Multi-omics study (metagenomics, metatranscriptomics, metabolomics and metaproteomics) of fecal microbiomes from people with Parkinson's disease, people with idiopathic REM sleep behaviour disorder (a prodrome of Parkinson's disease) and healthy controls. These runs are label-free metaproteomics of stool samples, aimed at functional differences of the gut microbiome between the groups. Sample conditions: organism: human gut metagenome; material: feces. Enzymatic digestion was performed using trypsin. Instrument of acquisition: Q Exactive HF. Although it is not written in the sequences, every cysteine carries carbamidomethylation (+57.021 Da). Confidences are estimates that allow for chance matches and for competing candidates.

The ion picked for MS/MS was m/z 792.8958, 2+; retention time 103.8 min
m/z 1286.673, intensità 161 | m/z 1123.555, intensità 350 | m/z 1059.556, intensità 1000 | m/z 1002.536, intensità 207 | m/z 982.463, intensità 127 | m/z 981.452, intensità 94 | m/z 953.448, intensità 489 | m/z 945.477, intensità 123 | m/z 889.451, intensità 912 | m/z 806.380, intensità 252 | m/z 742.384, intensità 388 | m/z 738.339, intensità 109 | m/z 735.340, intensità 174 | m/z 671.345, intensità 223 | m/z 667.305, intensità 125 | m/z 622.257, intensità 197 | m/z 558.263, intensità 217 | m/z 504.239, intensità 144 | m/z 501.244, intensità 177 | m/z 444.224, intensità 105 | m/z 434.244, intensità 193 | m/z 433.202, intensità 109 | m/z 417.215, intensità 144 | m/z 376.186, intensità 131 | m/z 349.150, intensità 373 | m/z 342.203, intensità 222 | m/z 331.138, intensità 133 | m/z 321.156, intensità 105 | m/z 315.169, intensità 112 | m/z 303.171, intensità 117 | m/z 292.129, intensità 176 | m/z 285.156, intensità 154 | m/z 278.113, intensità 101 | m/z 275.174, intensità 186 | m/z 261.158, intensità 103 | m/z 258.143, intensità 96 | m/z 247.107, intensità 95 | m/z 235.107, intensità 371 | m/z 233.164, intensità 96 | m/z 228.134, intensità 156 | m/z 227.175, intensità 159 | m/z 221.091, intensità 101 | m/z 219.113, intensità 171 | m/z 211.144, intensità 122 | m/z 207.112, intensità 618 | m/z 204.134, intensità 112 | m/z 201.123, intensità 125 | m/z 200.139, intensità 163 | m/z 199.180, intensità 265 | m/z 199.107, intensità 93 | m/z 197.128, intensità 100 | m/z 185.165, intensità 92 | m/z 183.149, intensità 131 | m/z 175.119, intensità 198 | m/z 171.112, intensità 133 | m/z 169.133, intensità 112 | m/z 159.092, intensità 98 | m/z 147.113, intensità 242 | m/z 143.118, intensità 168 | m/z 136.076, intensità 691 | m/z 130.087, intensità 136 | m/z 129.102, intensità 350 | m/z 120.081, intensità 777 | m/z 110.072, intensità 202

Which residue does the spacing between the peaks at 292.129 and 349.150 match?
The spacing comes out at 57.021. That corresponds to glycine (G), residue mass 57.021.

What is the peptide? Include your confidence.
1) SFGGIGIFAINEM(+15.99)GR 0.99

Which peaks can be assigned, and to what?
m/z 1059.556: b_11-H2O
m/z 889.451: y_8-CH4SO
m/z 120.081: F immonium
m/z 207.112: a_2
m/z 953.448: y_8
m/z 742.384: y_7-CH4SO
m/z 349.150: b_4
m/z 235.107: b_2
m/z 1123.555: y_10
m/z 806.380: y_7
m/z 671.345: y_6-CH4SO
m/z 558.263: y_5-CH4SO
m/z 1002.536: y_9-CH4SO
m/z 175.119: y_1
m/z 622.257: y_5
m/z 501.244: b_6-H2O
m/z 292.129: b_3
m/z 735.340: y_6
m/z 1286.673: y_13-CH4SO
m/z 228.134: internal GGI
m/z 285.156: internal GGIG
m/z 331.138: b_4-H2O
m/z 321.156: a_4
m/z 444.224: b_5-H2O

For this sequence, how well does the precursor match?
The theoretical value, m/z 792.8956, yields a relative error of +0.3 ppm.

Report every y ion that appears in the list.
y1, y5, y6, y7, y8 and y10.